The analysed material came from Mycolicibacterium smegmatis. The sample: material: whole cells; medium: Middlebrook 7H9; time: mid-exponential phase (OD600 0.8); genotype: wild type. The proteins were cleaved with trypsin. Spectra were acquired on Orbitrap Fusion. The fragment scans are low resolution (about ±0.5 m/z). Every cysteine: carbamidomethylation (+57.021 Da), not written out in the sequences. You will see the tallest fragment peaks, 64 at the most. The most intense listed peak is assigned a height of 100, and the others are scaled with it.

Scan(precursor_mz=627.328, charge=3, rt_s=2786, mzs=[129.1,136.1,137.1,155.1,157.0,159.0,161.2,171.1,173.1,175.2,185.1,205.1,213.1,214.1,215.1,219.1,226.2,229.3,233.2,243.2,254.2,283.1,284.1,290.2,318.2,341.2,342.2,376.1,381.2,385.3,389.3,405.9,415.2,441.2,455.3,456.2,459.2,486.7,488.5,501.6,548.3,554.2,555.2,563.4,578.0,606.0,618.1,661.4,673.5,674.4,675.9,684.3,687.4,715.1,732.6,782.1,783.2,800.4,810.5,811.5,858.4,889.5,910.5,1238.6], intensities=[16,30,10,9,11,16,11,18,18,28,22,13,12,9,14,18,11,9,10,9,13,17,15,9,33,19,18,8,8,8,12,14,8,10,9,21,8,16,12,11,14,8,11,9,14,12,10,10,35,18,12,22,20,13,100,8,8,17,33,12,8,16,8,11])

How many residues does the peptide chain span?
17 amino acid residues.

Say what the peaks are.
732.6 y13^2+; 673.5 y6; 318.2 b3; 810.5 y7; 175.2 y1; 684.3 y12^2+; 171.1 b2; 674.4 y6 13C; 405.9 y7^2+; 389.3 a4; 811.5 y7 13C; 1238.6 y11; 455.3 y8^2+; 290.2 a3; 782.1 y14^2+

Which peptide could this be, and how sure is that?
IGM(+15.99)VPQDDVVHGQLTVR, almost certain